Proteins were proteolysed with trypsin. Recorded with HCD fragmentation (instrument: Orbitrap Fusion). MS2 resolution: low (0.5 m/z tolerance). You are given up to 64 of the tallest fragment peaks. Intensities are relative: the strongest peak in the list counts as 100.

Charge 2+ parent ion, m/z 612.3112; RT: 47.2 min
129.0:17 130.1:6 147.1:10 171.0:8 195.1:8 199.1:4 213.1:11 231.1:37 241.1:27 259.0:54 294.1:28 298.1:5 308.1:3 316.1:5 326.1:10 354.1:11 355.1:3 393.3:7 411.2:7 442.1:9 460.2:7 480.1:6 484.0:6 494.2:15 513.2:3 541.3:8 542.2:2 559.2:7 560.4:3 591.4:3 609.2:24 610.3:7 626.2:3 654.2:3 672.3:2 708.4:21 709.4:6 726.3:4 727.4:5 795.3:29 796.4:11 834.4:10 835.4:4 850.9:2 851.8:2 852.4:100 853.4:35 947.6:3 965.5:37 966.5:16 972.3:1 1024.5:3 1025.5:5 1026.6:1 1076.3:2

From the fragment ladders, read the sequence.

Precursor record: m/z 612.3112 | charge 2+ | neutral mass 1222.608 Da.

The y series is read from the C-terminus and starts from water plus a proton (19.018):
y1 147.1: +128.1 = K/Q
y2 294.1: +147.0 = F
y3 393.3: +99.2 = V
y4 494.2: +100.9 = T
y5 609.2: +115.0 = D
y6 708.4: +99.2 = V
y7 795.3: +86.9 = S
y8 852.4: +57.1 = G
y9 965.5: +113.1 = L/I
End of the y ladder to MH+: 258.1 = a gap consistent with E + E

That gives <gap 258.1>LGSVDTVF(K/Q); these steps do not settle the rest. Leu and Ile weigh the same, so both are written L.

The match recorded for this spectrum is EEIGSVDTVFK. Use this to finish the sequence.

Gap 258.1 -> EE (258.085)
Whole peptide: calculated 1222.608 Da, measured 1222.608.

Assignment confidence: secure
Marked peaks: 147.1 (y1), 294.1 (y2), 393.3 (y3), 494.2 (y4), 609.2 (y5), 708.4 (y6), 795.3 (y7), 852.4 (y8), 965.5 (y9), 259.0 (b2), 129.0 (y1-H2O), 591.4 (y5-H2O), 834.4 (y8-H2O), 947.6 (y9-H2O), 241.1 (b2-H2O), 354.1 (b3-H2O), 411.2 (b4-H2O), 231.1 (a2), 355.1 (b3-H2O iso1), 610.3 (y5 iso1), 709.4 (y6 iso1), 796.4 (y7 iso1), 853.4 (y8 iso1), 966.5 (y9 iso1)